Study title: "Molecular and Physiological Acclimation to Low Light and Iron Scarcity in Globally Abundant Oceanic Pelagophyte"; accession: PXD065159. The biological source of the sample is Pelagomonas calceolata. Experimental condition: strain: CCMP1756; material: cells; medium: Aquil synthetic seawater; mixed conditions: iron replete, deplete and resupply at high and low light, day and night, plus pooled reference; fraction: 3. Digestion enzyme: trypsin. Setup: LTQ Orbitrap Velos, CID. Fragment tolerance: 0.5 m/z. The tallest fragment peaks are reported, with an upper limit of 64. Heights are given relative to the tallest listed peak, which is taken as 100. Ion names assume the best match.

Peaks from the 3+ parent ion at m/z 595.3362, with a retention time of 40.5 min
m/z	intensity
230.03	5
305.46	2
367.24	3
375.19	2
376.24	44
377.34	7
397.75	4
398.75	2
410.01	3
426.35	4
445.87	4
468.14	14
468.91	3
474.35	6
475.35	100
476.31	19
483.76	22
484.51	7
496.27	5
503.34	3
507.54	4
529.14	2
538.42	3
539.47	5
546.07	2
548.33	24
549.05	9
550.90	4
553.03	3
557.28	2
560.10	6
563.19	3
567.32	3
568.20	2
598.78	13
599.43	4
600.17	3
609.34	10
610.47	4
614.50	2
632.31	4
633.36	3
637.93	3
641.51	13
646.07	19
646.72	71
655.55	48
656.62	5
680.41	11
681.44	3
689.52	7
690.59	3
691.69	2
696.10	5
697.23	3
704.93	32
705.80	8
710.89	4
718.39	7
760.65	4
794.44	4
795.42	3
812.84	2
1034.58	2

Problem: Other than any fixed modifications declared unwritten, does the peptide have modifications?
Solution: Yes, it carries a TMT 6/10/11-plex tag on the N-terminus and a TMT 6/10/11-plex tag on K12.

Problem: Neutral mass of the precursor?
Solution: Mass (neutral) 1782.987 Da, computed as (m/z − 1.00728) × 3.

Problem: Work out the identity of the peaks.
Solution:
376.24  y1 +K(tmt)
475.35  y2 +V
689.52  y4 +TL
367.24  b1 +(tmt)-H
496.27  b2 +E
609.34  b3 +I
680.41  b4 +A
794.44  b5 +N
397.75  b5^2
426.35  b6^2 +G
483.76  b7^2 +D
548.33  b8^2 +E
598.78  b9^2 +T
655.55  b10^2 +L
704.93  b11^2 +V
468.14  a2
377.34  y1 iso1
476.31  y2 iso1
610.47  b3 iso1
681.44  b4 iso1
690.59  y4 iso1
795.42  b5 iso1

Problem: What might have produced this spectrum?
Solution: (tmt)-HEIANGDETLVK(tmt)
Probability correct: 99%

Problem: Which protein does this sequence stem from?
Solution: Prolyl endopeptidase (PECAL_3P07890, A0A8J2SMU2), residues 704 to 715.